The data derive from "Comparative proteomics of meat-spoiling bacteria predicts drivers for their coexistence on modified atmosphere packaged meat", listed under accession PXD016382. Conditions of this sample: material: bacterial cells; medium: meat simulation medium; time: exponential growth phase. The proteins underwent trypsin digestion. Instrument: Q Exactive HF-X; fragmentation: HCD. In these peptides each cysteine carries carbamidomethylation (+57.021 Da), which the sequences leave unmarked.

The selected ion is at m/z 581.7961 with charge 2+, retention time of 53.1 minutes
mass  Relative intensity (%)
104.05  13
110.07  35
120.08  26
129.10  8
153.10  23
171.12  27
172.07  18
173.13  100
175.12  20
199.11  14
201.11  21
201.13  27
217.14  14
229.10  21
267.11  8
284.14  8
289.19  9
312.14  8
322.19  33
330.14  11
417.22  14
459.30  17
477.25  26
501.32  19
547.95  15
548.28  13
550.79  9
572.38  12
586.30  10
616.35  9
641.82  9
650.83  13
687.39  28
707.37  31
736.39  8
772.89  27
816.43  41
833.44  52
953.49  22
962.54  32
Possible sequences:
1. NGGTPWLDFR (0.99)
Elemental formula: C53H75N15O15
Monoisotopic mass: 1161.5567 Da
Mass error: +18.0 ppm
Explained intensity: 22%
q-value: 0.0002
Measured neutral mass: 1161.578 Da
What each peak is:
120.08: imm. F
172.07: b2
175.12: y1
312.14: b4-H2O
322.19: y2
330.14: b4
417.22: y6++
736.39: y5
833.44: y6
Likely interfering peptide: TPMLEAFHEADNVLR (3+), giving b2 199.11, y4 501.32, y5 616.35, y6 687.39, y7 816.43, y8 953.49